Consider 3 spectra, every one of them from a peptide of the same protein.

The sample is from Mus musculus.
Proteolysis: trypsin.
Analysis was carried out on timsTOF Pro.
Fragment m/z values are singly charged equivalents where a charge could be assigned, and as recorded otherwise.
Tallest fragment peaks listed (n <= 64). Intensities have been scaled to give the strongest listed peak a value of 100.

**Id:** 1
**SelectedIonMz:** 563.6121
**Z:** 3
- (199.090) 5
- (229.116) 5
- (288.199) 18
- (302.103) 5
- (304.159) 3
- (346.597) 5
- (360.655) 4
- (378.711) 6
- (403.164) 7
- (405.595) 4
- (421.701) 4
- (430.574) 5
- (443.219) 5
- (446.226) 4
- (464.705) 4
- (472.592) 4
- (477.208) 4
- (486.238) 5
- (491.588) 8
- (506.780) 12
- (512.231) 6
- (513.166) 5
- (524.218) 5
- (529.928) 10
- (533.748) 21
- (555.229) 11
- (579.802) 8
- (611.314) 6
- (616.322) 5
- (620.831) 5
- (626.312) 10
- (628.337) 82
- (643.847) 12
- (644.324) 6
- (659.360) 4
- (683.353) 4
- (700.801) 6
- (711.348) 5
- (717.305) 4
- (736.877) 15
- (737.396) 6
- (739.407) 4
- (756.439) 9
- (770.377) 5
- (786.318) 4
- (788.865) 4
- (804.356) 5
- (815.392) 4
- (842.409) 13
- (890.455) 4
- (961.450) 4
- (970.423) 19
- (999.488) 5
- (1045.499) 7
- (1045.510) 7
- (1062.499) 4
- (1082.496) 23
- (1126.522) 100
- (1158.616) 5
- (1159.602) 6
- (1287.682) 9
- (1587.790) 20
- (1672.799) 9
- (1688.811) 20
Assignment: TN[+0.9840]GEKIC[+57.0215]EKPQDIR (98%)
Assignments: y2 (288.199), y5 (628.337), y6 (756.439), y8 (1045.510), y9 (1158.616), y9++ (579.802), y10++ (643.847), y12++ (736.877), y12+++ (491.588), y13 (1587.790), y13+++ (529.928), b6 (644.324), b7 (804.356), y5-NH3 (611.314), y6-NH3 (739.407), b6-H2O (626.312), int IC[+57.0215]E (403.164)

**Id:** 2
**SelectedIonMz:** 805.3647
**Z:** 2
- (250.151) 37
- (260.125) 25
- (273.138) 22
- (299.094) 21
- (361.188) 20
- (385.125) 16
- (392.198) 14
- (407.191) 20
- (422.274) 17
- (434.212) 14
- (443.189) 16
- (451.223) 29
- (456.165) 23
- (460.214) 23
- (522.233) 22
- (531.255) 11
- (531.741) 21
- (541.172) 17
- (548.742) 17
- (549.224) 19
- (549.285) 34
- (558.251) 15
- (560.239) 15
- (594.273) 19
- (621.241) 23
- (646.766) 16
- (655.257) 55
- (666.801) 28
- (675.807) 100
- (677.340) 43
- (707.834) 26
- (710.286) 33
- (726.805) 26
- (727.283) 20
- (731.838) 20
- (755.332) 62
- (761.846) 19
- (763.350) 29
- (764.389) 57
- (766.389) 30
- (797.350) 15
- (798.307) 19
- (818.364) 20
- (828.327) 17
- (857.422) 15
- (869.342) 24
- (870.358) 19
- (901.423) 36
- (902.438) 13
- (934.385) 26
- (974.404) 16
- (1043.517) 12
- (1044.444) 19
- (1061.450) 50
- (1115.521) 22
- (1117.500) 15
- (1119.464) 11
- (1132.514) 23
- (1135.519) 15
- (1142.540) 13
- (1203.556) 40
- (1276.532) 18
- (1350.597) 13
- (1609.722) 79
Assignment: SATFAAC[+57.0215]HSQVDSTK (99%)
Assignments: y5 (549.285), y6 (677.340), y7 (764.389), y8 (901.423), y8++ (451.223), y10 (1132.514), y11 (1203.556), y12 (1350.597), y12++ (675.807), y14++ (761.846), b3 (260.125), b4 (407.191), b10 (1061.450), y9-NH3 (1044.444), y9-H2O++ (522.233), y10-NH3++ (558.251), y12-H2O++ (666.801), b5-H2O (460.214), b6-H2O (531.255), precursor (1609.722), int C[+57.0215]HS (385.125), int AC[+57.0215]HS (456.165)

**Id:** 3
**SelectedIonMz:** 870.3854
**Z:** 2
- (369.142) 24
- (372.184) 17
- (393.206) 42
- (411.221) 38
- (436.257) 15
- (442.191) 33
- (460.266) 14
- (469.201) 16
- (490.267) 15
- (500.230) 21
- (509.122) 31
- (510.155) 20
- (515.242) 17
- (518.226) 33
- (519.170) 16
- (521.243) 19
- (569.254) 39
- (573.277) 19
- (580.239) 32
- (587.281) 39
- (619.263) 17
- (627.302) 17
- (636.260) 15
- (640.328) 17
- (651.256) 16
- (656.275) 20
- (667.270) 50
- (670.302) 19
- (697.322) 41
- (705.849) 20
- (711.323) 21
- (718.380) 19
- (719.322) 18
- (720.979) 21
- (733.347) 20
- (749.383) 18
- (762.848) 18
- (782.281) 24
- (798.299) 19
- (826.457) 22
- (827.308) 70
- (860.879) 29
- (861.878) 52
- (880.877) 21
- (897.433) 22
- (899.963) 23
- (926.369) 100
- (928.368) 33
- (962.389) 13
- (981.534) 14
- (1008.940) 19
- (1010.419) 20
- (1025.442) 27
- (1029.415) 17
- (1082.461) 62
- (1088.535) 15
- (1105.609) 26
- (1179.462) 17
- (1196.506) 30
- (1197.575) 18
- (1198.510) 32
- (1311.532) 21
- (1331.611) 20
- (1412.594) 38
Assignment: EVVTDNGVVC[+57.0215]SC[+57.0215]TN[+0.9840]GK (95%)
Assignments: y5 (580.239), y6 (667.270), y7 (827.308), y8 (926.369), y9 (1025.442), y10 (1082.461), y11 (1196.506), y12 (1311.532), y12++ (656.275), y13 (1412.594), y11-NH3 (1179.462), b4-H2O (411.221), b7-H2O (697.322), precursor-NH3++ (861.878)

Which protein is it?
Mucin-2 (Muc5b, E9Q5I3).